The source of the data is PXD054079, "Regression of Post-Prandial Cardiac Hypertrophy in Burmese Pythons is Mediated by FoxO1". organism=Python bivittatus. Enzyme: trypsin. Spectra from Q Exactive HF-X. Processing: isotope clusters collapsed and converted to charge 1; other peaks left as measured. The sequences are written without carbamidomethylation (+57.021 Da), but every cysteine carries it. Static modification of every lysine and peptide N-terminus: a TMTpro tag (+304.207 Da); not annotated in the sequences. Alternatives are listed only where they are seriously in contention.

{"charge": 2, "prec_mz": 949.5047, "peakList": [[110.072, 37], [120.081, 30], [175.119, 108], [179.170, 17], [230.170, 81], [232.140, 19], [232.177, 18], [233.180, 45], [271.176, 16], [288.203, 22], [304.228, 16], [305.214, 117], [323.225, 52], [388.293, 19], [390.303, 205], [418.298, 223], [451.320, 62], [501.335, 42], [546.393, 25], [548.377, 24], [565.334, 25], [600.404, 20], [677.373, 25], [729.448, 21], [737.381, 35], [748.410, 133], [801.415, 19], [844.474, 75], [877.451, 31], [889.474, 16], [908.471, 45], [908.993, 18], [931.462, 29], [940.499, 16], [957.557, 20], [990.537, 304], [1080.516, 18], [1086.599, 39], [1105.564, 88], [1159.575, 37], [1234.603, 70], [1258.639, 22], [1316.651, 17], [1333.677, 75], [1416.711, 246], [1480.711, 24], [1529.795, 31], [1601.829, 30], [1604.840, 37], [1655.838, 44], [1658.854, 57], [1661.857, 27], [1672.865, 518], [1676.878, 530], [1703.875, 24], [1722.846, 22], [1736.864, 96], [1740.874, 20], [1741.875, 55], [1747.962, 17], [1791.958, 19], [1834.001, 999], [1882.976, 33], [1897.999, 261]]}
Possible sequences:
1. IM[Oxidation]VEDLEAGQGFLR (prob. 0.99)
Molecular formula: C77[13C]7H137N19[15N]2O26S
Intensity explained: 42%
Backbone bonds with an ion: 10 of 13
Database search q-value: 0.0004
Protein: non-specific serine/threonine protein kinase (ALPK3, A0A9F2MY22)
Organism: Python bivittatus
Precursor neutral mass: 1896.995 Da
Order taken from the database: G9-F12
Peak assignments: {"y9": 990.54, "prec": 1898.00, "y13-CH4SO": 1416.71, "b1": 418.30, "a1": 390.30, "y7": 748.41, "whole tag": 305.21, "y1": 175.12, "y10": 1105.56, "b5-CH4SO": 844.47, "y12": 1333.68, "y11": 1234.60, "b5": 908.47, "b2-CH4SO": 501.34, "b7-CH4SO": 1086.60, "y8": 877.45, "immonium F": 120.08, "y6": 677.37, "b2": 565.33, "y13": 1480.71, "y2": 288.20, "b4-CH4SO": 729.45, "b6-CH4SO": 957.56, "b3-CH4SO": 600.40, "y12-NH3": 1316.65, "prec-H2O++": 940.50, "y2-NH3": 271.18}